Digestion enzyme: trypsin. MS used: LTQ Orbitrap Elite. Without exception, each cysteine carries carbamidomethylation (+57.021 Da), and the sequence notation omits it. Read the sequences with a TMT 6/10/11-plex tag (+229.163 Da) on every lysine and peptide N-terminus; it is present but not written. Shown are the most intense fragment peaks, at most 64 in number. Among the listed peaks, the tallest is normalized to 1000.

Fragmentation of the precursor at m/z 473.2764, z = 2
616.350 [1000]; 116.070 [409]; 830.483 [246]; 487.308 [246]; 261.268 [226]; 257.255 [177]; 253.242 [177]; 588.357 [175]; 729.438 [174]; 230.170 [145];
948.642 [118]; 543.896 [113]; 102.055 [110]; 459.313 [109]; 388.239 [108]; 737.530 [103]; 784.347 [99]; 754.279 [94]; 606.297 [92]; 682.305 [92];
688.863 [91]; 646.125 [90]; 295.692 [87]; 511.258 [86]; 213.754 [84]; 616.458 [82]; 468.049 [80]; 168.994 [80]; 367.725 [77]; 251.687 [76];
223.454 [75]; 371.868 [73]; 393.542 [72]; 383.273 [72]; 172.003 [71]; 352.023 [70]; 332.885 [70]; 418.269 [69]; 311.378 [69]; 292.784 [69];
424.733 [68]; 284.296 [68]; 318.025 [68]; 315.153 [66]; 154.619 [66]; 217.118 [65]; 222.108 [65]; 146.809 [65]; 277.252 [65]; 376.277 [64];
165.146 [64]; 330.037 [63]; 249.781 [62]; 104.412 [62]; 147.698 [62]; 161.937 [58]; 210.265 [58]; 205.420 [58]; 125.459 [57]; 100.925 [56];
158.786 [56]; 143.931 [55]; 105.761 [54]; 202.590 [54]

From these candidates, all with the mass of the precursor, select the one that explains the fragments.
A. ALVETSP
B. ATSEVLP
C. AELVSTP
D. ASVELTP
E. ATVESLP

Answer D: ASVELTP. For the b and y ions, the match counts are 2 for A, 2 for B, 4 for C, 7 for D and 2 for E.

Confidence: 90%
Peak labels:
| m/z | ion |
|---|---|
| 102.06 | imm. E |
| 116.07 | y1 |
| 217.12 | y2 |
| 230.17 | intact tag |
| 388.24 | b2 |
| 459.31 | a3 |
| 487.31 | b3 |
| 588.36 | a4 |
| 616.35 | b4 |
| 729.44 | b5 |
| 830.48 | b6 |